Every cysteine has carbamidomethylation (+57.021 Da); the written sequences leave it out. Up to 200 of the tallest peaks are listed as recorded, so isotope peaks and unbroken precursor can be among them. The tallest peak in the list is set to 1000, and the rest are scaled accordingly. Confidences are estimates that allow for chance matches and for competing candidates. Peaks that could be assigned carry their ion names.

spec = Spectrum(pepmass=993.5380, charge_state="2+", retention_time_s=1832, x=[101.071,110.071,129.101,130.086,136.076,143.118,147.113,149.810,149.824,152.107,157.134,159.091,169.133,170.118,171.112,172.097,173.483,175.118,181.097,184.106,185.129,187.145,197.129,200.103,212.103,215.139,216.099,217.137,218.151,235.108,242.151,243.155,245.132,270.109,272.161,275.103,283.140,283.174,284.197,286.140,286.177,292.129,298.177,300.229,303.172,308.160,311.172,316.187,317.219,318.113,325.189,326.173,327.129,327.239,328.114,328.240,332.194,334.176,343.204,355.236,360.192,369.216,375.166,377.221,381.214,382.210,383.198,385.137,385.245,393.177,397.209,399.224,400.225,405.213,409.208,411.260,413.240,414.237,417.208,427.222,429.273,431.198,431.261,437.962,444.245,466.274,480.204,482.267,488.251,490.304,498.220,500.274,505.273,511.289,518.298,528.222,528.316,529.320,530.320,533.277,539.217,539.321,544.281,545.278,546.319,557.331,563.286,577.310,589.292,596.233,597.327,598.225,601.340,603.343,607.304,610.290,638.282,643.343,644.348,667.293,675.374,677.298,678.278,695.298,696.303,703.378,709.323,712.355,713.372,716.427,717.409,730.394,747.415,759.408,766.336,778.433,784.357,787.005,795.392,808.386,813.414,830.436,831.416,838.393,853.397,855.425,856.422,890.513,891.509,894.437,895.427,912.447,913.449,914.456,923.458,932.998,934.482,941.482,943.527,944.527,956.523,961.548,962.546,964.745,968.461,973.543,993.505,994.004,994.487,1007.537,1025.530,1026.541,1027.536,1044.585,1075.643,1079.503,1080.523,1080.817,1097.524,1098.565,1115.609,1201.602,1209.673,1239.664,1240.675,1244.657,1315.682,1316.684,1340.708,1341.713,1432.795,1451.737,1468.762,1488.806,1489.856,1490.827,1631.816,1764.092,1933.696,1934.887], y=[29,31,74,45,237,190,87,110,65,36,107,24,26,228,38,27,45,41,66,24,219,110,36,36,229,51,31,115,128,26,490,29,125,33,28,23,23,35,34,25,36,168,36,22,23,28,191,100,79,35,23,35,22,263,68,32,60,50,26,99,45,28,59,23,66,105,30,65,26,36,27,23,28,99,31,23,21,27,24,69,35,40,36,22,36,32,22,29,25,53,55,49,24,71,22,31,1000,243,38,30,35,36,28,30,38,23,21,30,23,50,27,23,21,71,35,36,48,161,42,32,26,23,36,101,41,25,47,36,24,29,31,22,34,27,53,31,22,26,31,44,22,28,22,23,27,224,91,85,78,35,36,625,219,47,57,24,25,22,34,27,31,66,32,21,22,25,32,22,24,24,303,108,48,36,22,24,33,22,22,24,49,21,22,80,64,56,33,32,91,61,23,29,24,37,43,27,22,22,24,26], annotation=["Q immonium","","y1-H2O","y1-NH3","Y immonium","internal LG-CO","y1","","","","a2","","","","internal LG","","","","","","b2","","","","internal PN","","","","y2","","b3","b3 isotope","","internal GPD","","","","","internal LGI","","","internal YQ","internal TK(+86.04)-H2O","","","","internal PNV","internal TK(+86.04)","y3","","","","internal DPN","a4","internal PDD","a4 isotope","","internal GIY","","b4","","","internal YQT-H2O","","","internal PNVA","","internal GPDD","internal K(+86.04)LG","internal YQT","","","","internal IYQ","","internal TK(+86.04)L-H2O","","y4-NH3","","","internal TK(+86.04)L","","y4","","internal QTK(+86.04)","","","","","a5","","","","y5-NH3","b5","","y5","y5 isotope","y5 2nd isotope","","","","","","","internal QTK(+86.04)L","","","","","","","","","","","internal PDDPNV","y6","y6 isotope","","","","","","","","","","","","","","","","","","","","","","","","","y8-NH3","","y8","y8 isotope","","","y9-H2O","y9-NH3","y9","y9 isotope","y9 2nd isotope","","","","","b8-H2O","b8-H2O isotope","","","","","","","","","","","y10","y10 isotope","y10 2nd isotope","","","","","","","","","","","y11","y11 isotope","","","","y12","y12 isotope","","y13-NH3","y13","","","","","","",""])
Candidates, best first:
  ALGIYQTK(+86.04)LGPDDPNVAK | 90%
Modified residues: hydroxyisobutyrylation on K8; Molecular formula: C89H144N22O29; Monoisotopic mass: 1985.0470 Da; Intensity explained: 60%; Bond coverage: 15 of 17; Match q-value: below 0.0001; Source protein: Kinesin light chain (Klc1, A0A5F8MPZ2); Residues: 365-382; Protein's organism: Mus musculus; Order not shown by the fragments: A1-L2, P11-D12

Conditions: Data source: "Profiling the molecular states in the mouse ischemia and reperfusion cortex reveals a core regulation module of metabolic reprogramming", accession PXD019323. In terms of species, the sample is from Mus musculus. Proteins were digested with trypsin. Instrument = Q Exactive Plus; fragmentation = HCD.